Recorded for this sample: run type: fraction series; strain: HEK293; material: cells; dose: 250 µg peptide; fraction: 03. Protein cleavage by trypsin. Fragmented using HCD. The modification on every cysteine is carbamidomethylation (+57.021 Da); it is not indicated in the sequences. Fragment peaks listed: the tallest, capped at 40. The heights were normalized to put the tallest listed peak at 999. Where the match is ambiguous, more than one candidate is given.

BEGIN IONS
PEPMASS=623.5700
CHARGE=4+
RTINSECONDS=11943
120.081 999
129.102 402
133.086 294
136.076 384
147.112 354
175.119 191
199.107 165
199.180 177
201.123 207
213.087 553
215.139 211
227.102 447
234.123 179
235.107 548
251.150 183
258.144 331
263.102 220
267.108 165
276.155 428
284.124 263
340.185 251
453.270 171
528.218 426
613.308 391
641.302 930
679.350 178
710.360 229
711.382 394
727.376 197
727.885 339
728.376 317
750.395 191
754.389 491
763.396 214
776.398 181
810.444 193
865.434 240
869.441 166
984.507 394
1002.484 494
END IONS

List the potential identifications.
NFEHLIPDAPELIHDFLVN(+0.98)EK (prob. 90%)

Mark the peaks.
| m/z | ion |
|---|---|
| 120.081 | imm. F |
| 129.102 | y1-H2O |
| 147.112 | y1 |
| 199.107 | int PE-CO |
| 213.087 | int PD |
| 227.102 | int PE |
| 234.123 | a2 |
| 235.107 | int DF-CO |
| 251.150 | int HL |
| 258.144 | y2-H2O |
| 263.102 | int DF |
| 267.108 | int EH |
| 276.155 | y2 |
| 284.124 | int PDA |
| 340.185 | int PEL |
| 453.270 | int PELI |
| 528.218 | b4 |
| 613.308 | a5 |
| 641.302 | b5 |
| 679.350 | y11 2+ |
| 727.885 | y12 2+ |
| 750.395 | y6 |
| 754.389 | b6 |
| 763.396 | y13 2+ |
| 865.434 | y7 |
| 869.441 | y15 2+ |
| 1002.484 | y8 |